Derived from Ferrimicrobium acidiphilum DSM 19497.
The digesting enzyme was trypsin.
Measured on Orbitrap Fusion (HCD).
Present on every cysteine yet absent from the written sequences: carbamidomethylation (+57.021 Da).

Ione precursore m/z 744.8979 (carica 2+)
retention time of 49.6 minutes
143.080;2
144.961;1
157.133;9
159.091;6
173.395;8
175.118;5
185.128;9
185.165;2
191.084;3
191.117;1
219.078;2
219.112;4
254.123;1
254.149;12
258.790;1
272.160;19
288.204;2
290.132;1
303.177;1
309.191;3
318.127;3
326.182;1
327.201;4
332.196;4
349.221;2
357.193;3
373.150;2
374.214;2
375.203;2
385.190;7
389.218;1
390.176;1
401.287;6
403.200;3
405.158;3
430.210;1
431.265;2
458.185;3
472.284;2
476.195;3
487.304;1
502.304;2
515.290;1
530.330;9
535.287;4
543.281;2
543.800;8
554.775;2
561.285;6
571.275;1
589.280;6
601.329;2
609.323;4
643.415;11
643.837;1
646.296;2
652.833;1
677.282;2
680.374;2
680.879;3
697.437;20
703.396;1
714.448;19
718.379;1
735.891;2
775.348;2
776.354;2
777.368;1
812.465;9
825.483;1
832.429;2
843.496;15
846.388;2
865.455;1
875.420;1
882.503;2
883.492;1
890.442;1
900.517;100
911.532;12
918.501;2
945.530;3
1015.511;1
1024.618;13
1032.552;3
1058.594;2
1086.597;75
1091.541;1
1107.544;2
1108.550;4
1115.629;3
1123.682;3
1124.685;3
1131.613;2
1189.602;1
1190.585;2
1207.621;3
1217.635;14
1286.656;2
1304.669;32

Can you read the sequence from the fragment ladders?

The precursor ion at m/z 744.8979 carries charge 2+, so its neutral mass is 1487.781 Da.

For the y series, read from the C-terminus and start from water plus a proton (19.018):
y1 175.118: +156.100 = R
y2 288.204: +113.086 = L/I
y3 401.287: +113.083 = L/I
y4 530.330: +129.043 = E
y5 643.415: +113.085 = L/I
y6 714.448: +71.033 = A
y7 843.496: +129.048 = E
y8 900.517: +57.021 = G
y9 1086.597: +186.080 = W
y10 1217.635: +131.038 = M
y11 1304.669: +87.034 = S
Subtracting the last y ion from MH+: 184.12 = a gap that may be A + L/I (this step gives no order)

b ladder as read from the N-terminus, with a proton (1.007) as the base:
b2 185.128: +184.121 = a gap that may be A + L/I (this step gives no order)
b3 272.160: +87.032 = S
b4 403.200: +131.040 = M
b5 589.280: +186.080 = W
b6 646.296: +57.016 = G
b7 775.348: +129.052 = E
b8 846.388: +71.040 = A

Reading, N- to C-terminus: <184.121>SMWGEALELLR (unresolved stretches are given as masses). Any L could be I.

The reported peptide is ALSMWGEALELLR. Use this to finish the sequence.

- AL: calculated 184.121, observed 184.121
Its calculated mass is 1487.781 Da, and the precursor gives 1487.781.

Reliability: very high
Interpreted peaks:
157.133 a2
159.091 Imm-W
175.118 y1
185.128 b2
191.084 internal-SM-CO
219.078 internal-SM
254.149 b3-H2O
272.160 b3
288.204 y2
290.132 internal-MW-CO
318.127 internal-MW
349.221 y6-NH3++
373.150 internal-WGE
375.203 a4
385.190 b4-H2O
401.287 y3
403.200 b4
405.158 internal-SMW
530.330 y4
535.287 y9-NH3++
543.800 y9++
561.285 a5
571.275 b5-H2O
589.280 b5
609.323 y10++
643.415 y5
643.837 y11-H2O++
646.296 b6
652.833 y11++
697.437 y6-NH3
714.448 y6
735.891 parent-H2O++
775.348 b7
825.483 y7-H2O
843.496 y7
846.388 b8
882.503 y8-H2O
883.492 y8-NH3
900.517 y8
1086.597 y9
1217.635 y10
1286.656 y11-H2O
1304.669 y11
Another precursor seems to contribute: FAIVASEFNQVIVDPLLAGAR, charge 3, m/z 744.08; its peaks: b2 219.112, y3 303.177, b3 332.196, y4 374.214, b4 431.265, b5 502.304, b7 718.379, y8 812.465, y9 911.532, y10 1024.618, b10 1107.544, y11 1123.682